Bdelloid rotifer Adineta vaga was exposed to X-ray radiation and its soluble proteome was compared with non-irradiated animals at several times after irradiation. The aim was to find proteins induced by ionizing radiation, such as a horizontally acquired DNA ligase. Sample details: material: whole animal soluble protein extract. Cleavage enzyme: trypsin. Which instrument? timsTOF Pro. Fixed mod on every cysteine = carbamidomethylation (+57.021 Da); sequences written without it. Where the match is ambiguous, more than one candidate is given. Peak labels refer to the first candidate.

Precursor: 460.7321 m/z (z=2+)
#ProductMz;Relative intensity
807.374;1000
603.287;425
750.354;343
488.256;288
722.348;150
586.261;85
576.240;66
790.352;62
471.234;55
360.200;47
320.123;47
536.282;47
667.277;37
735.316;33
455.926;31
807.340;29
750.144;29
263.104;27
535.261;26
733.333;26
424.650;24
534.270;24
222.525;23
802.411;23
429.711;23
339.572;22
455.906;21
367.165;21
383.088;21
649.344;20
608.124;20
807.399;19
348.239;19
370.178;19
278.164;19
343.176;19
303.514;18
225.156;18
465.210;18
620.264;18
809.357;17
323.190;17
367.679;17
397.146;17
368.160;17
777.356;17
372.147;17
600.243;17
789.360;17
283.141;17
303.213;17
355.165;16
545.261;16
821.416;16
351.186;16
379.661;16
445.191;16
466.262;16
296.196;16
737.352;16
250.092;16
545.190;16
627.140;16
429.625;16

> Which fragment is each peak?
y3 +QGR: 360.200
y4 +Q: 488.256
y5 +D: 603.287
y6 +F: 750.354
y7 +G: 807.374
y3-NH3: 343.176
y4-NH3: 471.234
y5-NH3: 586.261
y6-NH3: 733.333
y6-NH3++: 367.165
y7-H2O: 789.360
y7-NH3: 790.352
internal FD: 263.104
internal GFD: 320.123

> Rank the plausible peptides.
IGFDQQGR [confident]

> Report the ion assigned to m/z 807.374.
Identity of m/z 807.374: y7 - the last 7 residues (GFDQQGR), charge 1+.

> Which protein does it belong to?
IRG-type G domain-containing protein (XAT740_LOCUS34422, A0A815LHP8, Adineta ricciae), residues 607 to 614 (shared; other genes: 2).

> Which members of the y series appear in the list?
y3, y4, y5, y6 and y7.